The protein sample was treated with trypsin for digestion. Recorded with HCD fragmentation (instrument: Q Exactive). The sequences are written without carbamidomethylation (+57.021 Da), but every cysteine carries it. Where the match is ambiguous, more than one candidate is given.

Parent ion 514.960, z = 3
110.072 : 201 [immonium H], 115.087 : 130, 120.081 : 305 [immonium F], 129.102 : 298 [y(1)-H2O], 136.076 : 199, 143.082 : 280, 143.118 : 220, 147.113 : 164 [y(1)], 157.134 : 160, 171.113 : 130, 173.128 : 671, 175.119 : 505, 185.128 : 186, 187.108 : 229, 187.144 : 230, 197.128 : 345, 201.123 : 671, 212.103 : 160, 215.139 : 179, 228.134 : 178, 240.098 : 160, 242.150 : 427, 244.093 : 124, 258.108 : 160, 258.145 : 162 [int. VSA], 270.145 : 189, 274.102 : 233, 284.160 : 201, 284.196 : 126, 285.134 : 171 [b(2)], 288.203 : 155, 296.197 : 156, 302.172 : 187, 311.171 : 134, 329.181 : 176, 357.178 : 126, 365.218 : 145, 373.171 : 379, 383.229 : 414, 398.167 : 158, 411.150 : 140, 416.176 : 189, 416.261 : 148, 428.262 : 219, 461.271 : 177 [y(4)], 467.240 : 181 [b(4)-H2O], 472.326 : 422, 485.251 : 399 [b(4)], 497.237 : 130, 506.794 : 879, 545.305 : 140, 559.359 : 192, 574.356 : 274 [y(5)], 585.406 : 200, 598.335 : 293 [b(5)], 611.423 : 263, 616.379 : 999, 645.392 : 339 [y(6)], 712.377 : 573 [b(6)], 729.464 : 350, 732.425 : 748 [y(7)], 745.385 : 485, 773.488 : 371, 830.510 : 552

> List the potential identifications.
HFTVLNVSALNSLK
How sure: high, 99%

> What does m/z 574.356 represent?
m/z: 574.356 | Ion: y(5) | Description: the last 5 residues (LNSLK), charge 1+

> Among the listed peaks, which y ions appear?
y1, y4, y5, y6 and y7.

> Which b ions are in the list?
b2, b4, b5 and b6.